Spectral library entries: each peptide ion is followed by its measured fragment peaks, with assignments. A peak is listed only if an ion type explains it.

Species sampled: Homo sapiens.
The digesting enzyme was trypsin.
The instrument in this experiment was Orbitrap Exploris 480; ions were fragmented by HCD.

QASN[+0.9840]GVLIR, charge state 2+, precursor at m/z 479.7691
172.108 20 a2
175.119 32 y1
182.092 16 b2-H2O
183.076 8 b2-NH3
200.103 10 b2
260.088 7 internal SN[+0.9840]G
270.109 6 b3-NH3
287.135 5 b3
288.203 25 y2
336.706 4 y6(2+)
380.222 7 y7(2+)
384.151 13 b4-H2O
401.287 39 y3
442.157 5 b5-NH3
470.764 100 precursor-H2O(2+)
500.356 17 y4
557.377 42 y5
672.404 34 y6
759.436 58 y7
830.473 11 y8
Chance of being right: 0.99